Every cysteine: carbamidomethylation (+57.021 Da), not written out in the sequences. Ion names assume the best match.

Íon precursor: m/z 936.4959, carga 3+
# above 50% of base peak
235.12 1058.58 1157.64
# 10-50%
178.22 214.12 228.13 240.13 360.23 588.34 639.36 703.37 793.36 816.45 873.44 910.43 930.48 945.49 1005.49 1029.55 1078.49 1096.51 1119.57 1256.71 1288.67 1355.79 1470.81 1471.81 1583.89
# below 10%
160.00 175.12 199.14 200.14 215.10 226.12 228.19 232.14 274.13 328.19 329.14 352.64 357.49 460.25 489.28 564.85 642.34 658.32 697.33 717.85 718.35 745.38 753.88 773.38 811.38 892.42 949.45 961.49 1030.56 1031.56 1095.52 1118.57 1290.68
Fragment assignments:
| m/z | ion |
|---|---|
| 235.12 | b2 |
| 1157.64 | y10 |
| 1058.58 | y9 |
| 588.34 | y5 |
| 1256.71 | y11 |
| 945.49 | y8 |
| 1471.81 | y13 isotope |
| 1470.81 | y13 |
| 1096.51 | b10 |
| 816.45 | y7 |
| 1355.79 | y12 |
| 1078.49 | b10-18 |
| 1583.89 | y14 |
| 360.23 | y3 |
| 703.37 | y6 |
| 910.43 | b8 |
| 793.36 | b7-18 |
| 214.12 | int. VN |
| 949.45 | b9-18 |
| 718.35 | b13-18^2 isotope |
| 697.33 | b6 |
| 717.85 | b13-18^2 |
| 892.42 | b8-18 |
| 328.19 | int. LDV |
| 460.25 | int. FVNV |
| 489.28 | y4 |
| 215.10 | int. DV |
| 199.14 | int. VV |
Peptide: HPSEFVNVGEKLDVVVLELDVEGRK
Reliability: 0.99
Mods: none; Intensity explained: 66%; Bonds covered: 16 of 24; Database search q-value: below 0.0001; Protein match: 30S ribosomal protein S1 (rpsA, A5FG81); Residues: 429-453; Taxon: Flavobacterium johnsoniae; Observed mass: 2806.466 Da

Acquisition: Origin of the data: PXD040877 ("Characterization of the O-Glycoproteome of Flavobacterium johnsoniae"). The sample is from Flavobacterium johnsoniae UW101. Protease used: trypsin. MS/MS acquired on Orbitrap Fusion Lumos.